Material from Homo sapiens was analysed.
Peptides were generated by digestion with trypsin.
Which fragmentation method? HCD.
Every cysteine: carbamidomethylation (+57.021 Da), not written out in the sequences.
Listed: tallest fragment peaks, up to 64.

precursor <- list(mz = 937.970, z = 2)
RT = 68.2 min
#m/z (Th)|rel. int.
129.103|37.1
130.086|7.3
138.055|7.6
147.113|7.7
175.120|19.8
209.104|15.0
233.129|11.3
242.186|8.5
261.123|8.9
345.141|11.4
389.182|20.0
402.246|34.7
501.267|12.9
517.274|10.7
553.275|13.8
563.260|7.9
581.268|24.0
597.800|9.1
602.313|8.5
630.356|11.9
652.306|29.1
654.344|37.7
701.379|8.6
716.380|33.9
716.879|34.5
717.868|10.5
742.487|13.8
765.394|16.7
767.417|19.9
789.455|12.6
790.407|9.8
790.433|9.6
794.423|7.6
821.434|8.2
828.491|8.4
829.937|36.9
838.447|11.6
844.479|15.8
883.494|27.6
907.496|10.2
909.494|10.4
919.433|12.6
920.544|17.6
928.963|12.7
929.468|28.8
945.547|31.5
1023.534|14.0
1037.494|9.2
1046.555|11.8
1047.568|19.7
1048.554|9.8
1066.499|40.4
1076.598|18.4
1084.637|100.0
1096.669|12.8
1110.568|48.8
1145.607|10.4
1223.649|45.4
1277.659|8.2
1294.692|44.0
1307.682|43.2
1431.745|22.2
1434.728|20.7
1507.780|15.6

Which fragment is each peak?
y_1+	175.120
y_3+	402.246
y_4+	517.274
y_5+	630.356
y_6+	767.417
y_7+	838.447
y_8+	909.494
y_9+	1023.534
y_10+	1110.568
y_11+	1223.649
y_12+	1294.692
y_13+	1431.745
y_13++	716.380
y_15++	794.423
y_16++	829.937
b_4+	345.141
b_6+	581.268
b_7+	652.306
b_8+	765.394
b_11+	1037.494
y_7-NH3+	821.434
y_12-NH3+	1277.659
b_6-H2O+	563.260
a_6+	553.275
prec-H2O++	928.963
prec-NH3++	929.468
internal HA	209.104
y_13++ isotope	716.879

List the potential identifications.
* TDAGVHALSNAAHLDVQR - 0.90

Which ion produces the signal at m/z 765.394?
It is b_8+ at m/z 765.394: the first 8 residues (TDAGVHAL), charge 1+.